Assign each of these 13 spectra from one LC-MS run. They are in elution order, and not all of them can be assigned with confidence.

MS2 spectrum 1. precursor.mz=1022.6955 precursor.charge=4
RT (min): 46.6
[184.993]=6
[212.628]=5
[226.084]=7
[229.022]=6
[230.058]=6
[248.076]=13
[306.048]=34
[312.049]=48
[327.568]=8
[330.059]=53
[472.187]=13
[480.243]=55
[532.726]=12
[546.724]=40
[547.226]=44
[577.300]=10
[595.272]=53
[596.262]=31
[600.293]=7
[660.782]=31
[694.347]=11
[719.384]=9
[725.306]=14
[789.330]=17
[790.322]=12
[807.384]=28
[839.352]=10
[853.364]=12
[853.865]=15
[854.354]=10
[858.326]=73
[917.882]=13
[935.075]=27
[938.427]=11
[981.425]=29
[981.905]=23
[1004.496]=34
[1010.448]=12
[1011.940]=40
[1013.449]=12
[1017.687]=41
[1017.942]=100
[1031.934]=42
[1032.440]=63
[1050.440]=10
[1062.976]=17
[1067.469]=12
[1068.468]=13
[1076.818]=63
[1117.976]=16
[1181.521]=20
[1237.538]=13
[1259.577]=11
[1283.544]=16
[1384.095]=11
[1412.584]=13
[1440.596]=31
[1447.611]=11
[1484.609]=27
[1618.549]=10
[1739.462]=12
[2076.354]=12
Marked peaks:
577.300: y(6)
807.384: y(8)
854.354: b(14)++
938.427: y(9)
1011.940: y(19)++
1017.942: p-H2O++++
1050.440: b(27)+++
1067.469: y(10)
1068.468: y(10) iso1
1117.976: y(21)-NH3++
1181.521: b(20)++
1283.544: y(12)
1412.584: y(13)
1447.611: y(26)++
Ranked matches:
  MQVDQEEPHVEEQQQQTPAENKAESEEMETSQAGSK picked at isotope +1 [speculative]
  MQ[+0.9840]VDQEEPHVEEQQQQTPAENKAESEEMETSQAGSK [speculative]
  MQVDQEEPHVEEQQQ[+0.9840]QTPAENKAESEEMETSQAGSK [speculative]
  MQVDQEEPHVEEQQQQ[+0.9840]TPAENKAESEEMETSQAGSK [speculative]
Neutral mass: 4086.753 Da (M+1 peak)

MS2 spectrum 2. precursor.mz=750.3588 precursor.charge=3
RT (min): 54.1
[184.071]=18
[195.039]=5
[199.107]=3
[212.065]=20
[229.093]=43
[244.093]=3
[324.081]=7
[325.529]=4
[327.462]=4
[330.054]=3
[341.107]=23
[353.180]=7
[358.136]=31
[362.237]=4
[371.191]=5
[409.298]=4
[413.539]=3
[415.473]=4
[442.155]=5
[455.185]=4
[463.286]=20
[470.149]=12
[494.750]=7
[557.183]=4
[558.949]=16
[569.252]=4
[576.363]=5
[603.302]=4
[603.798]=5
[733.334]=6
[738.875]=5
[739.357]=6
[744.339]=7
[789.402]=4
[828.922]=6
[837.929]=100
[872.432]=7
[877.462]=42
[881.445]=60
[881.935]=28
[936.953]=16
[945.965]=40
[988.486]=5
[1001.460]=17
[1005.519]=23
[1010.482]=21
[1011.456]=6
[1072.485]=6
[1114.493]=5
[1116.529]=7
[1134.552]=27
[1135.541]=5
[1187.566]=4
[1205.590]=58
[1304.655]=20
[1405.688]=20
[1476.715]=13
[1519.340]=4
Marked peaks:
199.107: int PT
212.065: b(2)-NH3
229.093: b(2)
244.093: int NE
341.107: b(3)-NH3
358.136: b(3)
362.237: y(3)
371.191: int PTAT
463.286: y(4)
470.149: b(4)-NH3
494.750: y(9)-NH3++
557.183: b(5)-NH3
576.363: y(5)
603.302: y(11)++
603.798: y(11)++ iso1
738.875: y(14)++
744.339: p-NH3+++
789.402: y(15)++
828.922: y(16)-H2O++
837.929: y(16)++
872.432: y(17)-H2O++
877.462: y(8)
881.445: y(17)++
936.953: y(18)-H2O++
945.965: y(18)++
988.486: y(9)-NH3
1005.519: y(9)
1010.482: y(19)++
1114.493: b(11)
1134.552: y(10)
1205.590: y(11)
1304.655: y(12)
Ranked matches:
  NNEESPTATVAEQGEDITSKK picked at isotope +1 [good]
Calculated monoisotopic mass: 2247.0503 Da
Neutral mass: 2248.055 Da (M+1 peak)

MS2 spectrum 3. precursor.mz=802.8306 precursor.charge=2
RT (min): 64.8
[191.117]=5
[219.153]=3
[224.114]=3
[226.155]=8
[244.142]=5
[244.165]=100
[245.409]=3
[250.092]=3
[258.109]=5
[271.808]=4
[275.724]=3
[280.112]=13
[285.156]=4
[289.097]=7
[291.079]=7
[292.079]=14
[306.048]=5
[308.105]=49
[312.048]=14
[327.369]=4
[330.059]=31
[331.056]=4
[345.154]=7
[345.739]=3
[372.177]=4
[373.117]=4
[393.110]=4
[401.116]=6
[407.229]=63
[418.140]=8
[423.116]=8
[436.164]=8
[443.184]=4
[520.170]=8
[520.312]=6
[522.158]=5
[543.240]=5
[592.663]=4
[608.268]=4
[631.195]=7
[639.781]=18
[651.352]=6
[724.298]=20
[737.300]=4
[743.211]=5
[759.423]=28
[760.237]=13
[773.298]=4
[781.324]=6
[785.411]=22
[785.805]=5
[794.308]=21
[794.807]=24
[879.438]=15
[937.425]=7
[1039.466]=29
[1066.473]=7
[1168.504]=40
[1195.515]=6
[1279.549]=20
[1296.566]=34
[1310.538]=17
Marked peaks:
226.155: y(2)-H2O
244.165: y(2)
258.109: int QE
280.112: a(2)
289.097: int C[+57.0215]Q
308.105: b(2)
407.229: y(3)
418.140: int C[+57.0215]QE
436.164: b(3)
520.312: y(4)
639.781: y(10)-H2O++
651.352: y(5)
879.438: y(7)
1039.466: y(8)
1168.504: y(9)
1279.549: y(10)-NH3
1296.566: y(10)
Ranked matches:
  FC[+57.0215]QEC[+57.0215]NNMLYPK picked at isotope +1 [good]
Calculated monoisotopic mass: 1602.6629 Da
Neutral mass: 1603.647 Da (M+1 peak)

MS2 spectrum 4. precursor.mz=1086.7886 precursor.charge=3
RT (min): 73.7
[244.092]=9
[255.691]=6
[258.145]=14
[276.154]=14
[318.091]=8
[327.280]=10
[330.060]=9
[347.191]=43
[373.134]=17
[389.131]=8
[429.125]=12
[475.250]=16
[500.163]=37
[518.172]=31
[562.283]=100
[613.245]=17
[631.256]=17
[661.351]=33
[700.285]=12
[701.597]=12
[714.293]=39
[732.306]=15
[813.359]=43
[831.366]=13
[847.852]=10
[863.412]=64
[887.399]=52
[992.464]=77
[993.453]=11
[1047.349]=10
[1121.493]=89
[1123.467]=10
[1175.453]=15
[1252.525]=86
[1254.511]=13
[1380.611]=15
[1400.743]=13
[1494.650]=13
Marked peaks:
244.092: int NE
258.145: y(2)-H2O
276.154: y(2)
318.091: int SDD
347.191: y(3)
373.134: int NEE
389.131: int SDDA
429.125: b(4)-H2O
475.250: y(4)
500.163: b(5)-H2O
518.172: b(5)
562.283: y(5)
613.245: b(6)-H2O
631.256: b(6)
661.351: y(6)
714.293: b(7)-H2O
732.306: b(7)
813.359: b(8)-H2O
831.366: b(8)
863.412: y(8)
992.464: y(9)
1121.493: y(10)
1252.525: y(11)
1254.511: y(22)-H2O++
1380.611: y(12)
1494.650: y(13)
Ranked matches:
  ESDDALTVNEETSEENNQMEESDVSQAEK picked at isotope +1 [fair]
  ESDDALTVNEETSEEN[+0.9840]NQMEESDVSQAEK [speculative]
Neutral mass: 3257.344 Da (M+1 peak)

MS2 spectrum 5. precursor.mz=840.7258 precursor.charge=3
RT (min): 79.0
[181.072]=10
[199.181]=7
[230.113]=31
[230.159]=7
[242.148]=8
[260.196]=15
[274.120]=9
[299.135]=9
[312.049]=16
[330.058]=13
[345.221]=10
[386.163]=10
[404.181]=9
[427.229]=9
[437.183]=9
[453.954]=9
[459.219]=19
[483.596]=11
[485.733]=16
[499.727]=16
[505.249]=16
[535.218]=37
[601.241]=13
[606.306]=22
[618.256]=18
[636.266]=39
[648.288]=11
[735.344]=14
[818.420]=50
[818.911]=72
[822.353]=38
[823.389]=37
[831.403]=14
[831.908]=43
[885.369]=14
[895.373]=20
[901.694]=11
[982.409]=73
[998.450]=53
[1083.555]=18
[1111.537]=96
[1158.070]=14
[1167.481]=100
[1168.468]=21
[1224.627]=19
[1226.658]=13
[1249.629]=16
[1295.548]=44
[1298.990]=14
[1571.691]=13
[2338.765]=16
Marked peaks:
242.148: int IQ
274.120: b(2)
345.221: y(3)
427.229: int IQGQ
499.727: b(8)++
505.249: y(4)
606.306: y(5)
648.288: y(11)++
735.344: y(6)
885.369: b(7)
895.373: y(7)
982.409: y(8)
998.450: b(8)
1111.537: b(9)
1167.481: y(10)
1224.627: b(10)
1295.548: y(11)
Ranked matches:
  IC[+57.0215]NIC[+57.0215]HSLLIQGQSC[+57.0215]ETC[+57.0215]GIR picked at isotope +1 [good]
Calculated monoisotopic mass: 2518.1549 Da
Neutral mass: 2519.156 Da (M+1 peak)

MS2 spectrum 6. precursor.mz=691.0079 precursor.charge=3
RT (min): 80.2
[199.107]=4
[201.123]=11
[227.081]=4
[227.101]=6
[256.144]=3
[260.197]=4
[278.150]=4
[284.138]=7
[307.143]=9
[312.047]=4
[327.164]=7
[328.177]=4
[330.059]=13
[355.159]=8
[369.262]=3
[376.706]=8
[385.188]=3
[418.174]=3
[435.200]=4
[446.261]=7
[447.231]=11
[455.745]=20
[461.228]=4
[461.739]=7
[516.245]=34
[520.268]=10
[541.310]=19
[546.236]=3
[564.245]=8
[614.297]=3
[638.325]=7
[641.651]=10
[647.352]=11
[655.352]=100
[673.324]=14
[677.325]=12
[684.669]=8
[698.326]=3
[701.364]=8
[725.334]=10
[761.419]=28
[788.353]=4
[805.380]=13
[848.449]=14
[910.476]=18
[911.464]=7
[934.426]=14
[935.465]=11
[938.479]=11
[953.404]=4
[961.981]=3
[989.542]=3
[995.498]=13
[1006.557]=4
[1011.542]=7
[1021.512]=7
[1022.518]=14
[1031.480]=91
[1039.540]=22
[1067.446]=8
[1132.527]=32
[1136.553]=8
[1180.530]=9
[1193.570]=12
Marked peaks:
199.107: int TP
227.101: int PE
256.144: int PW-CO
284.138: int PW
307.143: y(2)
328.177: b(6)++
355.159: int PEQ
369.262: b(3)
376.706: b(7)++
385.188: int PWT
418.174: y(3)-NH3
435.200: y(3)
461.228: b(8)-NH3++
516.245: y(8)++
520.268: b(9)++
541.310: b(5)
546.236: y(4)-H2O
564.245: y(4)
638.325: b(6)-NH3
655.352: b(6)
677.325: y(5)
684.669: p-H2O+++
788.353: y(6)-NH3
805.380: y(6)
934.426: y(7)
938.479: b(8)
1021.512: b(9)-H2O
1022.518: b(9)-NH3
1031.480: y(8)
1039.540: b(9)
1132.527: y(9)
Ranked matches:
  RVIGDNPWTPEQLEQC[+57.0215]K picked at isotope +1 [good]
Calculated monoisotopic mass: 2069.0000 Da
Neutral mass: 2070.002 Da (M+1 peak)

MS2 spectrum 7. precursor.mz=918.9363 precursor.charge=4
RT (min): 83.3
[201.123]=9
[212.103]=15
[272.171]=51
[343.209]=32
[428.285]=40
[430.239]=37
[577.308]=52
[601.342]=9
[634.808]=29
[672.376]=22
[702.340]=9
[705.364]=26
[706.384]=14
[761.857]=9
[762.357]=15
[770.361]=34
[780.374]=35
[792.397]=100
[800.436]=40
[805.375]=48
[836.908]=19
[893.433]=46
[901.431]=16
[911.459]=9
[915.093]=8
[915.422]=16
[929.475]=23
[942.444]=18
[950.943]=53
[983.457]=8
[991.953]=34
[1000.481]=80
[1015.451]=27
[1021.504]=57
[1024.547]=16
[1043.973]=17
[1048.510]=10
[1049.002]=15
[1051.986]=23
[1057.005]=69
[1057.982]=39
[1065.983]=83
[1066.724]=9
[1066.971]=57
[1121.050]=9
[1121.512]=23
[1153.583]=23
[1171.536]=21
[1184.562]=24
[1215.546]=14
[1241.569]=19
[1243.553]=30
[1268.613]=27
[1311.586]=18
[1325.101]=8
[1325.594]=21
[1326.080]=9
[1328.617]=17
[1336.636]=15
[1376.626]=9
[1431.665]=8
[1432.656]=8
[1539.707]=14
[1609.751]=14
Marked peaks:
601.342: y(5)
634.808: b(12)++
672.376: y(6)
780.374: b(14)++
800.436: y(8)
836.908: b(15)++
893.433: y(16)++
911.459: b(9)
915.093: b(24)+++
915.422: b(24)+++ iso1
929.475: y(9)
942.444: y(17)-NH3++
950.943: y(17)++
991.953: y(18)-NH3++
1000.481: y(18)++
1024.547: b(10)
1048.510: y(19)-NH3++
1057.005: y(19)++
1121.050: y(20)++
1153.583: b(11)
1268.613: b(12)
1431.665: b(13)
Ranked matches:
  TATQTGHTLLEDYQIVDNSQRENQEGAANVNVR picked at isotope +1 [good]
Calculated monoisotopic mass: 3670.7572 Da
Neutral mass: 3671.716 Da (M+1 peak)

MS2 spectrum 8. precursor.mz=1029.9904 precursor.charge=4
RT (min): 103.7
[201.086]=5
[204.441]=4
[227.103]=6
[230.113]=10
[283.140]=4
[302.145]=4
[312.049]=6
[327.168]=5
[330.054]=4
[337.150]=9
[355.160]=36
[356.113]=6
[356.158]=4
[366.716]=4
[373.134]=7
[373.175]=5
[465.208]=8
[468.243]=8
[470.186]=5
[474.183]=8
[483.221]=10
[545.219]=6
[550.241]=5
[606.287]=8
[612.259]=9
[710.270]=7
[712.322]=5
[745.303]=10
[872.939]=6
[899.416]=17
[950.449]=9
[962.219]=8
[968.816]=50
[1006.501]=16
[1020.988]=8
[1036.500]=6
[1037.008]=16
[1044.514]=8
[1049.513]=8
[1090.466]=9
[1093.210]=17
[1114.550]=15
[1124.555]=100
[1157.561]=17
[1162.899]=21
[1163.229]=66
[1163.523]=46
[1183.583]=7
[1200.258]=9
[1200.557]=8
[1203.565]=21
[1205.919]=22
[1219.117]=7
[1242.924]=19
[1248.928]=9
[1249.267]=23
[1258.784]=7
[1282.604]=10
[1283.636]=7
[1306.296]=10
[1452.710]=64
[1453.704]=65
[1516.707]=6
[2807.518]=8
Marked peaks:
201.086: b(2)
355.160: b(4)-H2O
373.134: int QED
373.175: b(4)
468.243: int PEQL
470.186: int QEDP
474.183: int TQED
483.221: b(5)-H2O
612.259: b(6)-H2O
745.303: b(7)
968.816: y(26)+++
1006.501: y(27)+++
1036.500: y(18)++
1037.008: y(18)++ iso1
1114.550: y(20)++
1124.555: y(30)+++
1162.899: y(31)+++
1163.229: y(31)+++ iso1
1205.919: y(32)+++
1452.710: y(26)++
Ranked matches:
  EAATQEDPEQLPELEAHGVSESEGEERPVAEEEILLR picked at isotope +1 [tentative]
  EAATQEDPEQ[+0.9840]LPELEAHGVSESEGEERPVAEEEILLR [speculative]
Neutral mass: 4115.932 Da (M+1 peak)

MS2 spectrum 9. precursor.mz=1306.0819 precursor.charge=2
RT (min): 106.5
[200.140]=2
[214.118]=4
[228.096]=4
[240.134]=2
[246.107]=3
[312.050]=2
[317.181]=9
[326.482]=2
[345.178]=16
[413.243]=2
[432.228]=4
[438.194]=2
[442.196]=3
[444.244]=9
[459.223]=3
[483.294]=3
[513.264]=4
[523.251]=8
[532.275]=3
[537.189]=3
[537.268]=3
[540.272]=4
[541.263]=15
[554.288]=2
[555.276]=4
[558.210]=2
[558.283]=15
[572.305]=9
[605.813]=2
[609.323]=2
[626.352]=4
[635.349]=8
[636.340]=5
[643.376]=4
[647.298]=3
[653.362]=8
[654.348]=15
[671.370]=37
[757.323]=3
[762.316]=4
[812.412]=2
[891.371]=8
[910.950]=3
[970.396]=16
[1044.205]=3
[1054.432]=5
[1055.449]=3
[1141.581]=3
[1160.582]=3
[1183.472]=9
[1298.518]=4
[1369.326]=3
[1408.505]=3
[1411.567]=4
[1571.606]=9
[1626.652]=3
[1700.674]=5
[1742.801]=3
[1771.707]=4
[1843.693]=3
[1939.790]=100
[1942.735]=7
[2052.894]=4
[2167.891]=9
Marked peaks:
214.118: int VN
228.096: b(3)-H2O
240.134: int PAA
246.107: b(3)
317.181: a(4)
345.178: b(4)
444.244: b(5)
532.275: y(5)
540.272: b(6)-H2O
541.263: b(6)-NH3
558.283: b(6)
643.376: a(7)
647.298: y(6)
653.362: b(7)-H2O
654.348: b(7)-NH3
671.370: b(7)
762.316: y(7)
891.371: y(8)
970.396: y(17)++
1054.432: y(9)
1183.472: y(10)
1298.518: y(11)
1411.567: y(12)
1571.606: y(13)
1700.674: y(14)
1771.707: y(15)
1939.790: y(17)
2052.894: y(18)
Ranked matches:
  STGVVNIPAAEC[+57.0215]LDEYEDDEAGQK picked at isotope +1 [good]
Calculated monoisotopic mass: 2609.1439 Da
Neutral mass: 2610.149 Da (M+1 peak)

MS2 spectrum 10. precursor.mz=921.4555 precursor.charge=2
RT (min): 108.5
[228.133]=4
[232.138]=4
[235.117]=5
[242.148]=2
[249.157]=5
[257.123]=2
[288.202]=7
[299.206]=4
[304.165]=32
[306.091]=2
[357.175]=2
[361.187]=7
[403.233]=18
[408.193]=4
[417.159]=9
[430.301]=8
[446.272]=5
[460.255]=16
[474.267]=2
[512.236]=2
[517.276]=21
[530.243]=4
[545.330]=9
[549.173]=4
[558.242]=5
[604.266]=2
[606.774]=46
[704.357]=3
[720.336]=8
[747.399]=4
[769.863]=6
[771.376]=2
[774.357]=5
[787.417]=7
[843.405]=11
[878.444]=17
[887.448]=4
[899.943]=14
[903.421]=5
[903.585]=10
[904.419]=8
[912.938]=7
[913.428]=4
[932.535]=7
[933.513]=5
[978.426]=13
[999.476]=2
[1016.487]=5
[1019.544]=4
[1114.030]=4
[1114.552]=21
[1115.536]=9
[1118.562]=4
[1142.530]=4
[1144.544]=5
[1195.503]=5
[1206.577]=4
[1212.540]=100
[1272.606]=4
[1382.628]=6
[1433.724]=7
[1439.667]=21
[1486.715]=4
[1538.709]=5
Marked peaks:
228.133: int GGI
235.117: int PH
288.202: y(2)
304.165: b(2)
361.187: int FVGG
403.233: b(3)
417.159: int GETE
460.255: b(4)
517.276: b(5)
558.242: y(9)++
606.774: y(10)++
704.357: y(6)
720.336: y(13)++
769.863: y(14)++
843.405: y(15)++
912.938: p-NH3++
978.426: y(8)
1195.503: y(10)-NH3
1212.540: y(10)
1439.667: y(13)
Ranked matches:
  [+43.0058]-IFVGGIPHNC[+57.0215]GETELR [firm]
Calculated monoisotopic mass: 1840.8890 Da
Neutral mass: 1840.896 Da

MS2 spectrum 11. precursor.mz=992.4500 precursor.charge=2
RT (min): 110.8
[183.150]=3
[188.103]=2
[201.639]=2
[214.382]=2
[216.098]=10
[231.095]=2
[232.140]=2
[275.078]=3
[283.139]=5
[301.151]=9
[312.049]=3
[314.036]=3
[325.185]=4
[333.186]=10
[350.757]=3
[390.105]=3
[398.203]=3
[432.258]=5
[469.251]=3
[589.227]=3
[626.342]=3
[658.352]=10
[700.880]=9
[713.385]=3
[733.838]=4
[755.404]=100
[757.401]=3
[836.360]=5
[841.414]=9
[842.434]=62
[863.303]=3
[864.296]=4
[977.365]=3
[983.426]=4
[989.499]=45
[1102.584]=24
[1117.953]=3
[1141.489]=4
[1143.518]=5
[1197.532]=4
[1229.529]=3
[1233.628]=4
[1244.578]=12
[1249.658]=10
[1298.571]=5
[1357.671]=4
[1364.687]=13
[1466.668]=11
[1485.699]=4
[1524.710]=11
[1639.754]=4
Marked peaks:
188.103: a(2)
216.098: b(2)
232.140: y(2)
275.078: int NC[+57.0215]
333.186: y(3)
390.105: int NC[+57.0215]D
432.258: y(4)
658.352: y(6)
755.404: y(7)
842.434: y(8)
863.303: b(7)-H2O
977.365: b(8)-NH3
983.426: p-NH3++
989.499: y(9)
1102.584: y(10)
1249.658: y(11)
1364.687: y(12)
1524.710: y(13)
Ranked matches:
  NTENC[+57.0215]DFLFSPPEVTGR picked at isotope +1 [fair]
  NTEN[+0.9840]C[+57.0215]DFLFSPPEVTGR [speculative]
Deamidation and a 13C precursor both add about 1 Da.
Neutral mass: 1982.885 Da (M+1 peak)

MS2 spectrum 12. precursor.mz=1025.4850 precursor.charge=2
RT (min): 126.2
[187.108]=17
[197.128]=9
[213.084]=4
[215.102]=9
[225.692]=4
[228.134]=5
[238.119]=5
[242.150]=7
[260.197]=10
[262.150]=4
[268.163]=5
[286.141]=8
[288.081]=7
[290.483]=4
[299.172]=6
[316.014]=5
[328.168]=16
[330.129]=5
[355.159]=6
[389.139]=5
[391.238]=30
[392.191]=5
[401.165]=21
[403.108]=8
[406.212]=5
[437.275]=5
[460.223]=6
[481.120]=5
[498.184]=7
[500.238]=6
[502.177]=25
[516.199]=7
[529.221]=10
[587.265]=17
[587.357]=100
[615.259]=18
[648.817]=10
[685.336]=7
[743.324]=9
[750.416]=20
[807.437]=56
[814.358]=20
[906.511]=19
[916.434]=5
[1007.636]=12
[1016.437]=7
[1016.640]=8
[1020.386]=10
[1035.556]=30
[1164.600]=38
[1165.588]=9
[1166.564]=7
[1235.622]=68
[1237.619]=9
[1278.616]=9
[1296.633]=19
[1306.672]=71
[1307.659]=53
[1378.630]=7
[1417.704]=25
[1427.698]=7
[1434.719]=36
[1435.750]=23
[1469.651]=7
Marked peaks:
187.108: a(2)
197.128: int PV
215.102: b(2)
242.150: int LQ
260.197: y(2)
286.141: int DGL
288.081: int DDG
299.172: int GLQ
328.168: int PVM
330.129: b(3)
391.238: y(3)
401.165: int DDGL
502.177: b(5)
587.265: a(6)
587.357: y(5)
615.259: b(6)
743.324: b(7)
750.416: y(6)
807.437: y(7)
814.358: b(8)
906.511: y(8)
1035.556: y(9)
1164.600: y(10)
1235.622: y(11)
1306.672: y(12)
1417.704: y(13)-NH3
1434.719: y(13)
Ranked matches:
  DVDDGLQAAEEVGYPVMIK picked at isotope +1 [good]
Calculated monoisotopic mass: 2047.9772 Da
Neutral mass: 2048.955 Da (M+1 peak)

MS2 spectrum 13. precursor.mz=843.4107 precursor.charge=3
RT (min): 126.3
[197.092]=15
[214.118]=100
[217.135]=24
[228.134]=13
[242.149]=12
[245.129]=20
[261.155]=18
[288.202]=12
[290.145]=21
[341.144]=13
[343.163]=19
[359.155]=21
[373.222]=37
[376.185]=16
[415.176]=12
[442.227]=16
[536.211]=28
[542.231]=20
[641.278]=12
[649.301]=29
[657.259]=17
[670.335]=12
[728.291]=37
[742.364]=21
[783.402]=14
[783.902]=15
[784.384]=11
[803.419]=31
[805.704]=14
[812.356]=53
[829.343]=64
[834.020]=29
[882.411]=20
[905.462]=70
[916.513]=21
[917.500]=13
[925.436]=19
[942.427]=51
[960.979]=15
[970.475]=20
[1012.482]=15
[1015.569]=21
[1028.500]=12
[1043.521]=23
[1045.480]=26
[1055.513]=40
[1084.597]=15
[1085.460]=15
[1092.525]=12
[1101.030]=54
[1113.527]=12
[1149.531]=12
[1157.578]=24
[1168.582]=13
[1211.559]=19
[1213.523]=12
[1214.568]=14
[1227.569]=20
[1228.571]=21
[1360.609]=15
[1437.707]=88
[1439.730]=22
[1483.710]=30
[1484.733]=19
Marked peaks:
197.092: b(2)-NH3
214.118: b(2)
217.135: int PF-CO
228.134: int NI
245.129: int PF
261.155: y(2)
343.163: int NID
359.155: y(3)-NH3
373.222: int PFK
376.185: y(3)
442.227: b(4)
536.211: y(4)
649.301: y(5)
783.402: y(13)++
783.902: y(13)++ iso1
812.356: y(6)
905.462: y(15)++
925.436: y(7)
960.979: y(16)-H2O++
1012.482: y(8)
1043.521: y(17)++
1092.525: y(18)-NH3++
1101.030: y(18)++
1113.527: y(9)
1157.578: y(19)++
1227.569: y(10)
1228.571: y(10) iso1
1437.707: y(12)
Ranked matches:
  VNIDFEPFKPINTSLYLC[+57.0215]DNK picked at isotope +1 [good]
Calculated monoisotopic mass: 2526.2465 Da
Neutral mass: 2527.210 Da (M+1 peak)

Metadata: Organism: Homo sapiens. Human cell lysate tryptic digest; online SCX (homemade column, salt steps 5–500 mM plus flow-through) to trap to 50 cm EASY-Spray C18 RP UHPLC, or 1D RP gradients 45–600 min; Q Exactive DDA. Experimental condition: material: cell lysate tryptic digest; method: 1D RP UHPLC-MS/MS, 180 min gradient. Enzyme used for proteolysis: trypsin. The data were collected using HCD fragmentation.